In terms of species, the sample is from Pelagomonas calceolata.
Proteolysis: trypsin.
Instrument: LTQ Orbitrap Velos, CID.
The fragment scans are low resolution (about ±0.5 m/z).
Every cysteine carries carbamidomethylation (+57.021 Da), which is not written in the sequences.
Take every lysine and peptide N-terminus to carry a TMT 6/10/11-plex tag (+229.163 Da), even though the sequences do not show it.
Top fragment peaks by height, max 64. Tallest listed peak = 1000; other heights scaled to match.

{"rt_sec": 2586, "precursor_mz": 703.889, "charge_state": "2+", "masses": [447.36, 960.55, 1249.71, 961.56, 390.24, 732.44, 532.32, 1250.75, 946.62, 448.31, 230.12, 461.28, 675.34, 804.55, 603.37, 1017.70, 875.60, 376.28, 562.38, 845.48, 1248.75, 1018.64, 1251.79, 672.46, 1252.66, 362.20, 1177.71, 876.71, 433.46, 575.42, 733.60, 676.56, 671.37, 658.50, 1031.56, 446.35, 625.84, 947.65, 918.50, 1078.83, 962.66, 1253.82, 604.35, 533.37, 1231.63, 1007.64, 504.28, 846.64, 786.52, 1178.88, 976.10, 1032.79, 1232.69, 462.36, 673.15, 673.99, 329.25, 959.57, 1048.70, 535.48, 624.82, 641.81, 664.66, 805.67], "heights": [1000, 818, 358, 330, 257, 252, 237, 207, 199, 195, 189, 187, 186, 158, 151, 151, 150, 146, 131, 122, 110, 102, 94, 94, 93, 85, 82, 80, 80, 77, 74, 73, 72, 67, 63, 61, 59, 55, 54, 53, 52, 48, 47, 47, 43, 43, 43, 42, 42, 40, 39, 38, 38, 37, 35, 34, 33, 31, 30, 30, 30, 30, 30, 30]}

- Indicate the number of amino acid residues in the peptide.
  The peptide is 9 residues long.

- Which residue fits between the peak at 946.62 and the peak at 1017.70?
  They sit 71.08 apart, and that matches alanine (A) (residue mass 71.04).

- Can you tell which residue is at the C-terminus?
  Lysine (K)

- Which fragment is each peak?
  376.28: y1 +K
447.36: y2 +A
562.38: y3 +D
675.34: y4 +L
804.55: y5 +E
875.60: y6 +A
946.62: y7 +A
1017.70: y8 +A
390.24: b1 +C
461.28: b2 +A
532.32: b3 +A
603.37: b4 +A
732.44: b5 +E
845.48: b6 +L
960.55: b7 +D
1031.56: b8 +A
658.50: y4-NH3
786.52: y5-H2O
362.20: a1
504.28: a3
575.42: a4
448.31: y2 M+1
462.36: b2 M+1
533.37: b3 M+1
604.35: b4 M+1
733.60: b5 M+1
805.67: y5 M+1
846.64: b6 M+1
876.71: y6 M+1
947.65: y7 M+1
961.56: b7 M+1
1018.64: y8 M+1

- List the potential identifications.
  CAAAELDAK
Confidence in the match: high, 99%
Alternative assignments: nothing close

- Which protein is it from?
  Kinesin-like protein (PCAL00307_LOCUS8050, A0A7S3ZSZ9), residues 531 to 539.

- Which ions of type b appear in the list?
  b1, b2, b3, b4, b5, b6, b7 and b8.